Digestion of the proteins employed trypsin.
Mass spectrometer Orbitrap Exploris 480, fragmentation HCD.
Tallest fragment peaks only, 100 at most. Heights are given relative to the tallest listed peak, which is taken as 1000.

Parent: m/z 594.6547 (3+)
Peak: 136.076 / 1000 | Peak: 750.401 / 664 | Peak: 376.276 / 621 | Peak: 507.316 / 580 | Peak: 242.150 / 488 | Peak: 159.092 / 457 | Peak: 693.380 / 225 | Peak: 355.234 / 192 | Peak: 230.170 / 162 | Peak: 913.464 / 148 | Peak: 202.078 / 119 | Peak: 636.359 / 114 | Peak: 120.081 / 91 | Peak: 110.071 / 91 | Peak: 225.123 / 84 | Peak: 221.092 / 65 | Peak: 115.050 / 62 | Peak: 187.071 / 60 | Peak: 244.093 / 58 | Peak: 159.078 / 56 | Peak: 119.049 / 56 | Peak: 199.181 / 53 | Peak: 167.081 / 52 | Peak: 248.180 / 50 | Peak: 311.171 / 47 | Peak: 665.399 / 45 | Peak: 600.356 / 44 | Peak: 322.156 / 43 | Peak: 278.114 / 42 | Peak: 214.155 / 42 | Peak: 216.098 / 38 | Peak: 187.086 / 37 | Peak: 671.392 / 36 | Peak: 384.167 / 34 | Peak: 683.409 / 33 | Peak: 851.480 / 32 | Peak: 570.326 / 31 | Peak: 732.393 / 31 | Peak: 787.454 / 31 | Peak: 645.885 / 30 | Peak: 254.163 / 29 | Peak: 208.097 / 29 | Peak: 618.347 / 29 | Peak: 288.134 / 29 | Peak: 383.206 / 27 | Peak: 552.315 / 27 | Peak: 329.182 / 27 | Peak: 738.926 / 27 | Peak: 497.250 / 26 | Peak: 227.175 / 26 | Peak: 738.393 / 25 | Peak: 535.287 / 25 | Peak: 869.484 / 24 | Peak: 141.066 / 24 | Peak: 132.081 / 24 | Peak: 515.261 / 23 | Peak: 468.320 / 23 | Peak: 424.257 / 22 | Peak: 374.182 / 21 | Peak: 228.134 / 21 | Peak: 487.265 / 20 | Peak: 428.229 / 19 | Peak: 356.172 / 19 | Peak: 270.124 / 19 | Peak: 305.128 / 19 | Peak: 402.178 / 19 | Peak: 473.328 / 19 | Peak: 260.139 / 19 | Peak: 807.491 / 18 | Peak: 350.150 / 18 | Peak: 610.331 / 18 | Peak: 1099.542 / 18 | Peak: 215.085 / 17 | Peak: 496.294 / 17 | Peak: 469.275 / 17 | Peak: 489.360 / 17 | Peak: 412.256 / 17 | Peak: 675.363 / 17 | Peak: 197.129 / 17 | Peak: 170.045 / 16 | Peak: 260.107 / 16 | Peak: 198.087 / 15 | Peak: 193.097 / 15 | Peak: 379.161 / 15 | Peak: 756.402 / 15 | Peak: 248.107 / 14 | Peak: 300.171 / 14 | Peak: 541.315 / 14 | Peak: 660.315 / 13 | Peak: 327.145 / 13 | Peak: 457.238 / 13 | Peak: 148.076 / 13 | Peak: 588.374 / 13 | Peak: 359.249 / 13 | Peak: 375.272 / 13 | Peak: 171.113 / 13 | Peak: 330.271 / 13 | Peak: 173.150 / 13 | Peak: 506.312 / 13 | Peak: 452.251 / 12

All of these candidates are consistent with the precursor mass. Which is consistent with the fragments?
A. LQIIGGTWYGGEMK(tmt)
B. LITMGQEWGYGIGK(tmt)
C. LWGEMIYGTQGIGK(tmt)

Choice A, LQIIGGTWYGGEMK(tmt). A count of matched b and y ions gives 14 for A, 3 for B and 2 for C.

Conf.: 99%
What each peak is: 115.050 GG internal; 136.076 Imm-Y; 141.066 GT-H2O internal; 159.078 GT internal; 159.092 Imm-W; 171.113 IG internal; 187.071 GE internal; 193.097 YG-CO internal; 198.087 GGT-H2O internal; 199.181 II-CO internal; 214.155 a2+; 216.098 GGT internal; 221.092 YG internal; 225.123 b2-NH3+; 227.175 II internal; 228.134 IGG internal; 230.170 tag ion; 242.150 b2+; 244.093 GGE internal; 254.163 y2++; 260.139 TW-CO internal; 270.124 TW-H2O internal; 278.114 YGG internal; 288.134 TW internal; 322.156 WY-CO internal; 329.182 IGGT internal; 350.150 WY internal; 355.234 b3+; 359.249 y1-NH3+; 376.276 y1+; 402.178 GGTW internal; 412.256 QIIG internal; 457.238 y6++; 468.320 b4+; 507.316 y2+; 618.347 y3-H2O+; 636.359 y3+; 665.399 b7-H2O+; 675.363 y4-H2O+; 683.409 b7+; 693.380 y4+; 732.393 y5-H2O+; 750.401 y5+; 851.480 b8-H2O+; 869.484 b8+; 913.464 y6+; 1099.542 y7+